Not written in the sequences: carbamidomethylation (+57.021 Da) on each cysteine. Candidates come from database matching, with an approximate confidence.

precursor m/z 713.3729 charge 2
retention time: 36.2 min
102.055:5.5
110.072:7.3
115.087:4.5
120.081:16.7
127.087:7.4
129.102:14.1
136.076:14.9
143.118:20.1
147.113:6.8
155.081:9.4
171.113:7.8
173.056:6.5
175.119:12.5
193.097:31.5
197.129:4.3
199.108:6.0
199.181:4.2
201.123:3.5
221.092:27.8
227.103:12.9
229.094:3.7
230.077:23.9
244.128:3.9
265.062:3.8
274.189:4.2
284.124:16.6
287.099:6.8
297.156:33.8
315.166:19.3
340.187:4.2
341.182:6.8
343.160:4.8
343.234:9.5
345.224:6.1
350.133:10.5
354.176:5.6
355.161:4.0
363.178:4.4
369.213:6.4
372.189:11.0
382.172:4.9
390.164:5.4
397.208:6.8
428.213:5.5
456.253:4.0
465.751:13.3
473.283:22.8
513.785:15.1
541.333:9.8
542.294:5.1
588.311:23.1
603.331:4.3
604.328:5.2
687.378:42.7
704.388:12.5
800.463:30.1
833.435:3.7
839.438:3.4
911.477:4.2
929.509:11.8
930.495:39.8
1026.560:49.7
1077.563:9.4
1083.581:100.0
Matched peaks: 175.119 y1 +R, 274.189 y2 +V, 345.224 y3 +A, 473.283 y4 +Q, 588.311 y5 +D, 687.378 y6 +V, 800.463 y7 +I, 929.509 y8 +E, 1026.560 y9 +P, 513.785 y9^2, 1083.581 y10 +G, 542.294 y10^2, 173.056 b2 +GD, 230.077 b3 +G, 343.160 b4 +I, 456.253 y4-NH3, 382.172 b5-H2O, 315.166 a4, 127.087 int. GP-CO, 143.118 int. GI-CO, 155.081 int. GP, 171.113 int. GI, 199.108 int. PE-CO, 227.103 int. PE, 284.124 int. GPE, 340.187 int. PEI, 397.208 int. IGPE, 102.055 Imm-E
ID: GDGIGPEIVDQAVR
Assignment confidence: very high, 99%
Modifications: none
Chemical formula: C60H100N18O22
Calculated mass: 1424.7260 Da
Error: +3.7 ppm
Matched intensity: 57%
Backbone bonds with an ion: 12 of 13
From protein: 3-isopropylmalate dehydrogenase (leuB, B0MCE2)
Protein's organism: Anaerostipes caccae
Order not fixed by the main ion series: G1-D2
Probably co-isolated: GYEFPEYPTPVK, charge 2, m/z 713.85; its peaks: 147.113 y1, 221.092 b2, 343.234 y3, 350.133 b3, 541.333 y5, 930.495 y8, 1077.563 y9

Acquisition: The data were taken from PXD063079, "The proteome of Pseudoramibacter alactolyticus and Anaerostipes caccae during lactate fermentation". Species listed for the study: Anaerostipes caccae and Pseudoramibacter alactolyticus. Conditions of this sample: material: cells; time: mid-exponential phase. Protease for the digest: trypsin. Note that the data were acquired on Q Exactive with HCD fragmentation.